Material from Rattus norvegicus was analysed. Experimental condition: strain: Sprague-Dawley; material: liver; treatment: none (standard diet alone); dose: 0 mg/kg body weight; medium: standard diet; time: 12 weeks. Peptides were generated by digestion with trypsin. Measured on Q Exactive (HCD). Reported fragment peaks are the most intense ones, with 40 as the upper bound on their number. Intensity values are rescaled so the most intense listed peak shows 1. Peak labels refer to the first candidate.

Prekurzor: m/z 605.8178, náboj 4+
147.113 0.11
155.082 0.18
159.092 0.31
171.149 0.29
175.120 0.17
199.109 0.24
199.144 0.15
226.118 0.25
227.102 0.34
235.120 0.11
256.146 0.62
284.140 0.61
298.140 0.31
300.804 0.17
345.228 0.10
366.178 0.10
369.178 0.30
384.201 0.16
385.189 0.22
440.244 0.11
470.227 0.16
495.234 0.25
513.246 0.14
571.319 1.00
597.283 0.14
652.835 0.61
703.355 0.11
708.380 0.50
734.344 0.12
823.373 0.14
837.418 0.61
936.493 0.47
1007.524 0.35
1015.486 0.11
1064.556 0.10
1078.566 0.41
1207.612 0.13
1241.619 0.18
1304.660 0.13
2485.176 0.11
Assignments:
175.12	y1 +R
345.23	y3 +AV
571.32	y5 +PE
708.38	y6 +H
837.42	y7 +E
936.49	y8 +V
1007.52	y9 +A
1078.57	y10 +A
1207.61	y11 +E
1304.66	y12 +P
652.84	y12^2
703.36	y13^2 +T
155.08	internal GP
199.11	internal TP
226.12	internal AGP
227.10	internal PE
235.12	internal HP
256.15	internal PW-CO
284.14	internal PW
298.14	internal PEA
366.18	internal VEH
369.18	internal PEAA
385.19	internal PWT
159.09	immonium W
Peptide candidates:
1. RGYVKAGPWTPEAAVEHPEAVR [near certain]
Calculated mass: 2419.2397 Da; Precursor error: +1.0 ppm; Share of listed intensity explained: 77%; Stretches of unproven order: R1-W9, P18-E19, A20-V21